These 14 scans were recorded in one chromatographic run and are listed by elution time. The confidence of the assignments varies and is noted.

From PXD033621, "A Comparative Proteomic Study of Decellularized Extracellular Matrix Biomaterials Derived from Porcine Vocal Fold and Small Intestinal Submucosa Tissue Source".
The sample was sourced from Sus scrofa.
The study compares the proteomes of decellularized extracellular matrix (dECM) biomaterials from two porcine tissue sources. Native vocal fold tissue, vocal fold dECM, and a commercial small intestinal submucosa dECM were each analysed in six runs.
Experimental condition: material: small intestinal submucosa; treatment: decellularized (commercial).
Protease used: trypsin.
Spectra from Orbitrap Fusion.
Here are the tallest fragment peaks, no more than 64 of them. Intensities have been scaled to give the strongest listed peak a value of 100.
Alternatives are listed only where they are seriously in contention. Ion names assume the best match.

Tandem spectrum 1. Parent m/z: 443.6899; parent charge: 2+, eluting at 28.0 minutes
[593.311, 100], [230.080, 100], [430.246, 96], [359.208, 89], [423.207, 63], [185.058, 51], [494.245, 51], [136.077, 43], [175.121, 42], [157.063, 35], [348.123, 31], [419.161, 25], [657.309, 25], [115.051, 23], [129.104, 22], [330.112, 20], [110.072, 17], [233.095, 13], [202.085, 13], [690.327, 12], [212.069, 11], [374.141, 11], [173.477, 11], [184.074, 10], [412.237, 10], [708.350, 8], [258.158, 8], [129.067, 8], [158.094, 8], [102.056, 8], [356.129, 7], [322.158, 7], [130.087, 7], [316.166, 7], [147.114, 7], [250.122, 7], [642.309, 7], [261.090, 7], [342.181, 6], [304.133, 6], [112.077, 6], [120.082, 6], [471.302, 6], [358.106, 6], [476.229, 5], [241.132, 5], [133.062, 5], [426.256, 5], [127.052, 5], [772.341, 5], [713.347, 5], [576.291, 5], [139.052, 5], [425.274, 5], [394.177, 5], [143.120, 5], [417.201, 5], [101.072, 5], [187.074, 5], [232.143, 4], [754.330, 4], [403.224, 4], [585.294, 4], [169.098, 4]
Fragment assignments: 175.121 = y1 +R; 322.158 = y2 +M(ox); 423.207 = y3 +T; 494.245 = y4 +A; 657.309 = y5 +Y; 772.341 = y6 +N(deam); 230.080 = b2 +NN(deam); 158.094 = y1-17; 258.158 = y2-64; 359.208 = y3-64; 430.246 = y4-64; 476.229 = y4-18; 593.311 = y5-64; 754.330 = y6-18; 212.069 = b2-18; 202.085 = a2; 136.077 = imm Y
Putative peptide: NN(deam)YATM(ox)R
Assignment confidence: 0.85
Next best: N(deam)NYATM(ox)R (confidence 0.15)
Calculated mass: 885.3651 Da

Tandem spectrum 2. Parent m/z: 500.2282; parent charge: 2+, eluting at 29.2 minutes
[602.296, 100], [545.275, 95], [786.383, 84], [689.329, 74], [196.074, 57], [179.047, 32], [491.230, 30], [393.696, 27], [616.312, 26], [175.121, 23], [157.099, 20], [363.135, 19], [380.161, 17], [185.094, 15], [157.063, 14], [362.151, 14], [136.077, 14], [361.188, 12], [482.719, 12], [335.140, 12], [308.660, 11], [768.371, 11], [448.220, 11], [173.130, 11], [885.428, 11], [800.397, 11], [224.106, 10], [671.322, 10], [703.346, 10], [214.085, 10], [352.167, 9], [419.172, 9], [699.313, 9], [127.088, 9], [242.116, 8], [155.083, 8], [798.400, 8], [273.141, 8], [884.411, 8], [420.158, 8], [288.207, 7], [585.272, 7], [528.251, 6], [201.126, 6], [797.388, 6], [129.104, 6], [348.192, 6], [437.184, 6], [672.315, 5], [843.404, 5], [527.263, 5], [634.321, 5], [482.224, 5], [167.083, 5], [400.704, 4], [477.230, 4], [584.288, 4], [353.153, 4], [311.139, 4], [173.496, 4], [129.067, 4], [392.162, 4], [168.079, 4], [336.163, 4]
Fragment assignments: 175.121 = y1 +R; 361.188 = y3 +GE; 448.220 = y4 +S; 545.275 = y5 +P; 273.141 = y5^2+; 602.296 = y6 +G; 689.329 = y7 +S; 786.383 = y8 +P; 393.696 = y8^2+; 843.404 = y9 +G; 157.063 = b1 +(fo)-Q; 214.085 = b2 +G; 311.139 = b3 +P; 527.263 = y5-18; 528.251 = y5-17; 584.288 = y6-18; 585.272 = y6-17; 671.322 = y7-18; 336.163 = y7-18^2+; 768.371 = y8-18; 196.074 = b2-18; 380.161 = b4-18; 437.184 = b5-18; 129.067 = a1; 491.230 = precursor-18^2+; 127.088 = int GP-28; 155.083 = int GP; 157.099 = int PS-28; 167.083 = int PS-18; 185.094 = int PS; 224.106 = int GPS-18; 242.116 = int GPS
Putative peptide: (fo)-QGPSGPSGER
Assignment confidence: 0.90
Calculated mass: 998.4417 Da

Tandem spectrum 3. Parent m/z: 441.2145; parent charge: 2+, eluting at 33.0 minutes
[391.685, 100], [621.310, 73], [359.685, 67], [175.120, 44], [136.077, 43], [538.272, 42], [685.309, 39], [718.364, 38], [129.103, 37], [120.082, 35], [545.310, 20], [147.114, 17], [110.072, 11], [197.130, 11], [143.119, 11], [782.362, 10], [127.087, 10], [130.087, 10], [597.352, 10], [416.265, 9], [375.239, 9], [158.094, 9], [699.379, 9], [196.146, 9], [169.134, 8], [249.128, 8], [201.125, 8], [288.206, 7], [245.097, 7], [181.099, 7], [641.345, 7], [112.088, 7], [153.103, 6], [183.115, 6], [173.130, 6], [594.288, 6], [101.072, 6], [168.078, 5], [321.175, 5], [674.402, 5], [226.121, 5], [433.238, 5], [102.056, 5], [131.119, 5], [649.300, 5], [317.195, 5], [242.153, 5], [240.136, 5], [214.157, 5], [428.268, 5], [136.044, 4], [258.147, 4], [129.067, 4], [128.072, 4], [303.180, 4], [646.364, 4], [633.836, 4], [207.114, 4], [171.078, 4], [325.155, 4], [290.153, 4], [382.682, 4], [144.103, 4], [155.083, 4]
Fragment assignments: 175.120 = y1 +R; 288.206 = y2 +L; 375.239 = y3 +S; 538.272 = y4 +M(diox); 685.309 = y5 +M(ox); 782.362 = y6 +P; 391.685 = y6^2+; 197.130 = b2 +VP; 158.094 = y1-17; 621.310 = y5-64; 718.364 = y6-64; 359.685 = y6-64^2+; 382.682 = y6-18^2+; 169.134 = a2; 112.088 = imm R-17
Putative peptide: VPM(ox)M(diox)SLR
Assignment confidence: 0.90
Calculated mass: 880.4147 Da

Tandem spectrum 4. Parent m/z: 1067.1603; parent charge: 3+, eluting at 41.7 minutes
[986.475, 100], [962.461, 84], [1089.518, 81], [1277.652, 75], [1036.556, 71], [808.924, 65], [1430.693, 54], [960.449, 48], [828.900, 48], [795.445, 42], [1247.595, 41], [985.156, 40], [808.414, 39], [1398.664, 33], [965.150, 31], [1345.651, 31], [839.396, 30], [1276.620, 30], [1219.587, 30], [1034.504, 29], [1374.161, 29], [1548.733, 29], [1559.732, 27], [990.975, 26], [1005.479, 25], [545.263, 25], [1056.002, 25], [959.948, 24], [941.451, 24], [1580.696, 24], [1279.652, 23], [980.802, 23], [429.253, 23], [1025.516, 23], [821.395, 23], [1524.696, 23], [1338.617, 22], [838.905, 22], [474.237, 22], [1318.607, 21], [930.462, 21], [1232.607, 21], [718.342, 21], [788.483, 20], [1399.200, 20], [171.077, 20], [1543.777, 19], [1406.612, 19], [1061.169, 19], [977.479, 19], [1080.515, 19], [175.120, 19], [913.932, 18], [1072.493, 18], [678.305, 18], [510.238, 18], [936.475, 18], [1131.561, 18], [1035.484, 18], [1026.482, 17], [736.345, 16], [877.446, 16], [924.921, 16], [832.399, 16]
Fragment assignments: 175.120 = y1 +R; 474.237 = y4 +P(ox)GE; 678.305 = y6 +GM(ox); 1089.518 = y10; 545.263 = y10^2+; 1247.595 = y12 +GT; 1318.607 = y13 +A; 1559.732 = y16 +P(ox)GA; 828.900 = y17^2+ +P; 913.932 = y19^2+ +P(ox)G; 962.461 = y20^2+ +P; 990.975 = y21^2+ +G; 1026.482 = y22^2+ +A; 1232.607 = y27^2+; 1345.651 = y29^2+ +PE; 1374.161 = y30^2+ +G; 1430.693 = y31^2+ +P(ox); 510.238 = b7; 736.345 = b9 +PE; 1035.484 = b13; 1219.587 = b15 +P(ox)A; 1276.620 = b16 +G; 941.451 = b23^2+; 1005.479 = b25^2+ +AG; 1056.002 = b26^2+ +T; 1025.516 = y10-64; 1072.493 = y10-17; 930.462 = y20-64^2+; 960.449 = b12-18; 1061.169 = precursor-18^3+
Putative peptide: GGAGPP(ox)GPEGGKGP(ox)AGPP(ox)GPP(ox)GAAGTP(ox)GLQGM(ox)P(ox)GER
Assignment confidence: 0.35
Next best: another sequence or form (confidence 0.65)

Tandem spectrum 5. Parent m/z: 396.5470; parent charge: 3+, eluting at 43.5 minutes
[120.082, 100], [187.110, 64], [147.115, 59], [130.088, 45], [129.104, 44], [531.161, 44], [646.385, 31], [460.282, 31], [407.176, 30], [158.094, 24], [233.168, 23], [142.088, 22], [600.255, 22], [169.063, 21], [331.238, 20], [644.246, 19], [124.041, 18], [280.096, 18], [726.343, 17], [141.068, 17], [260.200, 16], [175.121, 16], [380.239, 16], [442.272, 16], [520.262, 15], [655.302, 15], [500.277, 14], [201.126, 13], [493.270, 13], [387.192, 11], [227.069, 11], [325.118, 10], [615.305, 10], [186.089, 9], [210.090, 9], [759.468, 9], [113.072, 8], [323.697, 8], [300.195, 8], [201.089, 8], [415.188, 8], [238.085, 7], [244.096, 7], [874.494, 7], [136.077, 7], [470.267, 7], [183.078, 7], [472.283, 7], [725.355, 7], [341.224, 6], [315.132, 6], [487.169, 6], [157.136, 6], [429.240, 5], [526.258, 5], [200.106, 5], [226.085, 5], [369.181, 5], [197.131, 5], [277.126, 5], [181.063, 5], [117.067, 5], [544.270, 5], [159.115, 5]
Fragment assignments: 147.115 = y1 +K; 260.200 = y2 +I; 331.238 = y3 +A; 460.282 = y4 +E; 646.385 = y5 +K(cm); 323.697 = y5^2+; 759.468 = y6 +L; 380.239 = y6^2+; 874.494 = y7 +D; 186.089 = b2 +NA; 129.104 = y1-18; 130.088 = y1-17; 442.272 = y4-18; 429.240 = y7-17^2+; 493.270 = y8-17^2+; 169.063 = b2-17; 158.094 = a2; 315.132 = int AQD; 369.181 = int K(cm)EA-18; 387.192 = int K(cm)EA; 500.277 = int LK(cm)EA; 544.270 = int DLK(cm)E
Putative peptide: NAQDLK(cm)EAIK
Assignment confidence: 0.75
Next best: another sequence or form (confidence 0.25)

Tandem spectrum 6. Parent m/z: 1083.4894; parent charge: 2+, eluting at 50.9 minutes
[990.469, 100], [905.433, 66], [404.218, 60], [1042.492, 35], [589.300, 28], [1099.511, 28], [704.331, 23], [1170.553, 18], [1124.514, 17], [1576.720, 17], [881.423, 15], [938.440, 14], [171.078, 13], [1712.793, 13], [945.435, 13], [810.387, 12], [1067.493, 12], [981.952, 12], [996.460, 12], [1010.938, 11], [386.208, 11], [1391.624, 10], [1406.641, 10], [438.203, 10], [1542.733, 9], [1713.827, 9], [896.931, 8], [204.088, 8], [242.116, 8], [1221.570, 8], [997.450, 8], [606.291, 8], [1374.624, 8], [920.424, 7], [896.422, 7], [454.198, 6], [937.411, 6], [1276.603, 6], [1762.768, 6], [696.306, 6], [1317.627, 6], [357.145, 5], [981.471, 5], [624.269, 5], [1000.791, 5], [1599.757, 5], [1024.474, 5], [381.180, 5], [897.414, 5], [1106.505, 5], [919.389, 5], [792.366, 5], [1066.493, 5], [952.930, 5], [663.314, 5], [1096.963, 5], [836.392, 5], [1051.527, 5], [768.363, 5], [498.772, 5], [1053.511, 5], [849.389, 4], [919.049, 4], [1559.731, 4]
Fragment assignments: 1042.492 = y11; 1099.511 = y12 +G; 1170.553 = y13 +A; 1317.627 = y14 +F; 1542.733 = y17 +PAG; 1599.757 = y18 +G; 1712.793 = y19 +P(ox); 905.433 = y20^2+ +P; 990.469 = y22^2+ +P(ox)G; 357.145 = b4; 454.198 = b5 +P; 624.269 = b7 +P(ox)G; 792.366 = b9 +PA; 849.389 = b10 +G; 996.460 = b11 +F; 1067.493 = b12 +A; 1124.514 = b13 +G; 1024.474 = y11-18; 896.422 = y20-18^2+; 981.471 = y22-18^2+; 981.952 = y22-17^2+; 1106.505 = b13-18; 171.078 = int P(ox)G; 242.116 = int QP(ox); 381.180 = int P(ox)GPP(ox); 438.203 = int P(ox)GPP(ox)G; 896.931 = y20-18^2+ isotope
Putative peptide: GEP(ox)GPP(ox)GPAGFAGP(ox)P(ox)GADGQP(ox)GAK
Assignment confidence: 0.40
Next best: another sequence or form (confidence 0.60)

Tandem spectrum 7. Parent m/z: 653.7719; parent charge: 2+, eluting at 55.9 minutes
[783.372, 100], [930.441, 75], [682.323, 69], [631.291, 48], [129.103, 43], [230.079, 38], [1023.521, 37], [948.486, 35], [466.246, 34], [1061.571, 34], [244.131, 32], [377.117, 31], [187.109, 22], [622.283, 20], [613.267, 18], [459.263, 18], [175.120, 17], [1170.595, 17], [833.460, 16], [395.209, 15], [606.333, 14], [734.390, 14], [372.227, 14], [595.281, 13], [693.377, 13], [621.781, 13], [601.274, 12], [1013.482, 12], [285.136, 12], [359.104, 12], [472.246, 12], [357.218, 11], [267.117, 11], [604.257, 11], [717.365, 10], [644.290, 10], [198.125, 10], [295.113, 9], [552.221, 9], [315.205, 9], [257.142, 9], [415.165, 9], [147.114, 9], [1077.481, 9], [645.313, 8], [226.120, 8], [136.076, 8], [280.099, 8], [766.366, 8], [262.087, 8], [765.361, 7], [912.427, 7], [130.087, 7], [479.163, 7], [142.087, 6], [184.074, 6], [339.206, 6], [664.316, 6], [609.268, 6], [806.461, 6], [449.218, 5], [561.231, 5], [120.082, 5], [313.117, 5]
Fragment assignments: 175.120 = y1 +R; 395.209 = y3 +GY; 466.246 = y4 +A; 682.323 = y6 +SE; 783.372 = y7 +T; 930.441 = y8 +F; 1077.481 = y9 +M(ox); 230.079 = b2 +N(deam)N; 377.117 = b3 +M(ox); 449.218 = y4-17; 664.316 = y6-18; 765.361 = y7-18; 912.427 = y8-18; 1013.482 = y9-64; 313.117 = b3-64; 359.104 = b3-18; 621.781 = precursor-64^2+; 262.087 = int NM(ox); 267.117 = int M(ox)F-28; 295.113 = int M(ox)F; 120.082 = imm F; 136.076 = imm Y
Putative peptide: N(deam)NM(ox)FTSEAGYR
Assignment confidence: 0.70
Next best: NN(deam)M(ox)FTSEAGYR (confidence 0.30)

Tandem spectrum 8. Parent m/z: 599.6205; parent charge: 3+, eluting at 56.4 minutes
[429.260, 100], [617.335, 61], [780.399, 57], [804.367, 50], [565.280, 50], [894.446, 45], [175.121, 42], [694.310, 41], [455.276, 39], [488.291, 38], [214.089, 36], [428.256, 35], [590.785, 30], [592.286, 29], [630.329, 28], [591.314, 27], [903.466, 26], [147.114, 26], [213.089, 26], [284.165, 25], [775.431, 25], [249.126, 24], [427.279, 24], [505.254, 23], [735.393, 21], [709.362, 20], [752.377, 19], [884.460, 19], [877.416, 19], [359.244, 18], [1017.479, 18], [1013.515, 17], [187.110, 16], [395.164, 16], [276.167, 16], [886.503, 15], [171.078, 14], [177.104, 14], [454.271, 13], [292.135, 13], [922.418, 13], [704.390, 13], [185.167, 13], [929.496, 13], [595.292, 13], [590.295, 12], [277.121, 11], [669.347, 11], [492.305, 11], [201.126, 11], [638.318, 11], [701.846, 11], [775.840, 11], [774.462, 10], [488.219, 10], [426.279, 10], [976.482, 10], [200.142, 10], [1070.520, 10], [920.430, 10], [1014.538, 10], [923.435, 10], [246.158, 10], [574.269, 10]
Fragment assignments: 175.121 = y1 +R; 246.158 = y2 +A; 359.244 = y3 +L; 488.291 = y4 +E; 617.335 = y5 +E; 780.399 = y6 +Y; 894.446 = y7 +N; 292.135 = b2 +KM(diox); 505.254 = b4 +NV; 592.286 = b5 +S; 804.367 = b7 +PD; 1017.479 = b9 +VN; 590.785 = b10^2+ +Y; 877.416 = y7-17; 976.482 = y8-17; 488.219 = b4-17; 574.269 = b5-18; 284.165 = int VSP
Putative peptide: KM(diox)NVSPDVNYEELAR
Assignment confidence: 0.90
Calculated mass: 1795.8411 Da

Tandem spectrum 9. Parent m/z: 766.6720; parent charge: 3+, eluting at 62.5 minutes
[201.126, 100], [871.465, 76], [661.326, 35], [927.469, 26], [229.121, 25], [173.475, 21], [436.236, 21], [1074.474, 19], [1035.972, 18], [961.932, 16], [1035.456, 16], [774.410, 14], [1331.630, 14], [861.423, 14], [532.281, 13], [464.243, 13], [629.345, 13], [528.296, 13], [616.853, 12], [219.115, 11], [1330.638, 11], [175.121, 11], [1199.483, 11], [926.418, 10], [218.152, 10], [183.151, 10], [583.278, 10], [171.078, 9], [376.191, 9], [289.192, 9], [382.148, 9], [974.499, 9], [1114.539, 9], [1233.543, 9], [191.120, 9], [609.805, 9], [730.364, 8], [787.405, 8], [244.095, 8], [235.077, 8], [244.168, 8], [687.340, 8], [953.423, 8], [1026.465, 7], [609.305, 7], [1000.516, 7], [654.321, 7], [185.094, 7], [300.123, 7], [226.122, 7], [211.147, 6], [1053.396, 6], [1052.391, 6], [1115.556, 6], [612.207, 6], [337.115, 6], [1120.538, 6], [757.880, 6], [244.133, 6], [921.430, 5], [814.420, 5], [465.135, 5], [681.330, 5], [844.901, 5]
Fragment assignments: 218.152 = y2 +AK; 289.192 = y3 +A; 532.281 = y5 +NE; 661.326 = y6 +E; 774.410 = y7 +I; 871.465 = y8 +P; 436.236 = y8^2+; 1000.516 = y9 +E; 1114.539 = y10 +N; 1330.638 = y12 +SE; 844.901 = y15^2+ +DDK; 926.418 = y16^2+ +M(diox); 961.932 = y17^2+ +A; 1035.456 = y18^2+ +F; 229.121 = b2 +DI; 376.191 = b3 +F; 953.423 = y17-17^2+; 1026.465 = y18-18^2+; 201.126 = a2; 183.151 = int PI-28; 191.120 = int FA-28; 211.147 = int PI; 219.115 = int FA; 235.077 = int AM(diox); 244.095 = int EN; 244.133 = int DK; 382.148 = int FAM(diox); 465.135 = int AM(diox)DD; 583.278 = int PIENE; 654.321 = int PIENEA; 1331.630 = y12 isotope
Putative peptide: DIFAM(diox)DDKSENEPIENEAAK
Assignment confidence: 0.90
Calculated mass: 2297.0005 Da

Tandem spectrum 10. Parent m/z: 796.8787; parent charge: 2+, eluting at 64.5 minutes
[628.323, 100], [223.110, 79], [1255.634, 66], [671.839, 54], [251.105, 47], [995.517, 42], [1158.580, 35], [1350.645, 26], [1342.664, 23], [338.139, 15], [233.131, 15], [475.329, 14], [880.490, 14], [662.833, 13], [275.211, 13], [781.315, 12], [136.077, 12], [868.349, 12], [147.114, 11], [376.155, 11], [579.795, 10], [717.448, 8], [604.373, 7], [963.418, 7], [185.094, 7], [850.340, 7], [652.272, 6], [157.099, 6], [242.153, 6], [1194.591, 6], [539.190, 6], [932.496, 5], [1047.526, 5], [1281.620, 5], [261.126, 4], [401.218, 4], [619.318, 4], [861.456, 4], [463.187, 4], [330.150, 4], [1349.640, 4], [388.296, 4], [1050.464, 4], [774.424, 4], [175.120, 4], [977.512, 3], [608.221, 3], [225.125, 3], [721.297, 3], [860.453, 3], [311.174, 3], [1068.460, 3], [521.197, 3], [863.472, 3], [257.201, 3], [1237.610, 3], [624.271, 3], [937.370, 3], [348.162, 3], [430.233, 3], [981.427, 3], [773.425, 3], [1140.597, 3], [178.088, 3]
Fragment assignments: 147.114 = y1 +K; 275.211 = y2 +K; 388.296 = y3 +I; 475.329 = y4 +S; 604.373 = y5 +E; 880.490 = y7 +M(diox)L; 995.517 = y8 +D; 1158.580 = y9 +Y; 579.795 = y9^2+; 1255.634 = y10 +P; 628.323 = y10^2+; 1342.664 = y11 +S; 671.839 = y11^2+; 251.105 = b2 +SY; 338.139 = b3 +S; 257.201 = y2-18; 977.512 = y8-18; 619.318 = y10-18^2+; 662.833 = y11-18^2+; 223.110 = a2; 157.099 = int SP-28; 185.094 = int SP; 233.131 = int PY-28; 261.126 = int PY; 330.150 = int YSP-18; 348.162 = int YSP; 376.155 = int PYD; 463.187 = int SPYD; 521.197 = int DM(diox)LE; 539.190 = int PYDM(diox); 652.272 = int PYDM(diox)L; 781.315 = int PYDM(diox)LE; 136.077 = imm Y
Putative peptide: SYSPYDM(diox)LESIKK
Assignment confidence: 0.90
Calculated mass: 1591.7440 Da

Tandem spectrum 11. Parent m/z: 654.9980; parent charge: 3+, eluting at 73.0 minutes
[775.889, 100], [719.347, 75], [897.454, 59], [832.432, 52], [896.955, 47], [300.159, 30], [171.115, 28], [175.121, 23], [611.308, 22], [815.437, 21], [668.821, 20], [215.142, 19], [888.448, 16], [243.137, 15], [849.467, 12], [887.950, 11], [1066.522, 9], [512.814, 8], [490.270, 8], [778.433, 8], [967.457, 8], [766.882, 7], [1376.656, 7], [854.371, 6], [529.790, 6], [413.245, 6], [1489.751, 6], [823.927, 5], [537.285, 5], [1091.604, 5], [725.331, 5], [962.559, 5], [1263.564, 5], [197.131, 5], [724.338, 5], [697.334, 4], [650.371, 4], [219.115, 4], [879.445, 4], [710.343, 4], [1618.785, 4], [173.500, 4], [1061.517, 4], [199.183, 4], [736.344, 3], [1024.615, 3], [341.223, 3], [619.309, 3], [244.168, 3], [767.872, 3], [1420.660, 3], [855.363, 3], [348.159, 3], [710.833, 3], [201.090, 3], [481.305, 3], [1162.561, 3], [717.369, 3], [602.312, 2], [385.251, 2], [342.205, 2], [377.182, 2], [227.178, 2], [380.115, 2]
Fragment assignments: 175.121 = y1 +R; 377.182 = y3 +SD; 490.270 = y4 +L; 619.309 = y5 +E; 815.437 = y7 +PV; 529.790 = y9^2+ +SR; 611.308 = y10^2+ +M(diox); 668.821 = y11^2+ +D; 719.347 = y12^2+ +T; 775.889 = y13^2+ +L; 832.432 = y14^2+ +I; 896.955 = y15^2+ +E; 171.115 = b2 +GI; 300.159 = b3 +E; 413.245 = b4 +I; 1420.660 = y12-17; 710.343 = y12-18^2+; 710.833 = y12-17^2+; 766.882 = y13-18^2+; 823.927 = y14-17^2+; 887.950 = y15-18^2+; 888.448 = y15-17^2+; 385.251 = a4; 197.131 = int PV; 199.183 = int IL-28; 215.142 = int LT; 227.178 = int IL; 243.137 = int IE; 342.205 = int VEL; 380.115 = int TDM(diox); 897.454 = y15^2+ isotope
Putative peptide: GIEILTDM(diox)SRPVELSDR
Assignment confidence: 0.90
Calculated mass: 1961.9728 Da | From protein: T-complex protein 1 subunit delta (CCT4, A0A8D0KG77)

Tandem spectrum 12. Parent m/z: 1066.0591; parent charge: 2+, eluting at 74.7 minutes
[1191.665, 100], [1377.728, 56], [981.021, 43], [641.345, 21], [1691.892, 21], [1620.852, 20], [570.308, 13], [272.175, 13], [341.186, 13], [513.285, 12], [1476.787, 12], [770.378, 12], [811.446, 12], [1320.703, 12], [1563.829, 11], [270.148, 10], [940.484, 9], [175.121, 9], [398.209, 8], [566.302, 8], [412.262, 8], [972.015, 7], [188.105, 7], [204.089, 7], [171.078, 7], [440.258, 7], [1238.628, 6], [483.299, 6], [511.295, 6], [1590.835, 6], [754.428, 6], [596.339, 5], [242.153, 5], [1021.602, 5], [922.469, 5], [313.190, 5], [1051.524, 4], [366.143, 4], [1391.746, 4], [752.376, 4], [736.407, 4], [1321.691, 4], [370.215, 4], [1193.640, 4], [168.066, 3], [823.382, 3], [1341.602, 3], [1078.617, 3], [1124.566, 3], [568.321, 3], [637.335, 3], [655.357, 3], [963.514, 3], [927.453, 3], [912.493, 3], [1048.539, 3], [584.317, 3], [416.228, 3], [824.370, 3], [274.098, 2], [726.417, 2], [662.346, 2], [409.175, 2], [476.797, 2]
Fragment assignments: 175.121 = y1 +R; 416.228 = y4 +P(ox)GA; 513.285 = y5 +P; 570.308 = y6 +G; 641.345 = y7 +A; 754.428 = y8 +I; 1021.602 = y11 +PLG; 1078.617 = y12 +G; 1191.665 = y13 +P(ox); 596.339 = y13^2+; 1476.787 = y16 +VGE; 1563.829 = y17 +S; 1620.852 = y18 +G; 1691.892 = y19 +A; 981.021 = y22^2+ +P(ox)GV; 341.186 = b4; 440.258 = b5 +V; 511.295 = b6 +A; 568.321 = b7 +G; 655.357 = b8 +S; 811.446 = b10 +VG; 940.484 = b11 +E; 1320.703 = b15; 1377.728 = b16 +G; 972.015 = y22-18^2+; 637.335 = b8-18; 736.407 = b9-18; 922.469 = b11-18; 313.190 = a4; 412.262 = a5; 483.299 = a6; 912.493 = a11; 171.078 = int P(ox)G; 242.153 = int GIA; 270.148 = int P(ox)GV; 398.209 = int P(ox)GVAG
Putative peptide: GLP(ox)GVAGSVGEP(ox)GPLGIAGPP(ox)GAR
Assignment confidence: 0.70
Next best: another sequence or form (confidence 0.30)

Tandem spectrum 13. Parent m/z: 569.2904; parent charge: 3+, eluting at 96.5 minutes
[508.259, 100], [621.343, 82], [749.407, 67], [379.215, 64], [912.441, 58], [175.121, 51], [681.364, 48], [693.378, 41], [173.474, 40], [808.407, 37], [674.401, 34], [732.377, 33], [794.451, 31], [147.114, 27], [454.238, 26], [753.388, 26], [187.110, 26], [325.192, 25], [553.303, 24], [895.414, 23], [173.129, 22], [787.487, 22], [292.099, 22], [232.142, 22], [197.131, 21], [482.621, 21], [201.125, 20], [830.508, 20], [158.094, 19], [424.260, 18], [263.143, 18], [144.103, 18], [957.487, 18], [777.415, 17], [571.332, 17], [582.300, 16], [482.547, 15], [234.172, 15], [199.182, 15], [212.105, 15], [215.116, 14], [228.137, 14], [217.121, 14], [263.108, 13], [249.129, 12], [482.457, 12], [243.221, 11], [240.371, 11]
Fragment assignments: no assignments
Putative peptide: none found

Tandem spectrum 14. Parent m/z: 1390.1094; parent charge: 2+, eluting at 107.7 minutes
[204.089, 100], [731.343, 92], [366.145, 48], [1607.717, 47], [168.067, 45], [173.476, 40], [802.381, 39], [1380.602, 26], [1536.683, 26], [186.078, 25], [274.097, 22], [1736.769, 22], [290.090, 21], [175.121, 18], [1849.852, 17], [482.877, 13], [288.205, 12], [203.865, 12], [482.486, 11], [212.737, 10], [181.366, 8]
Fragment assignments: 175.121 = y1 +R; 731.343 = y6; 802.381 = y7 +A; 1380.602 = y12; 1536.683 = y14 +GV; 1607.717 = y15 +A; 1736.769 = y16 +E; 1849.852 = y17 +L
Putative peptide: FGQDFSTFLEAGVEM(diox)ASQAPSQEDR
Assignment confidence: 0.40
Next best: another sequence or form (confidence 0.60)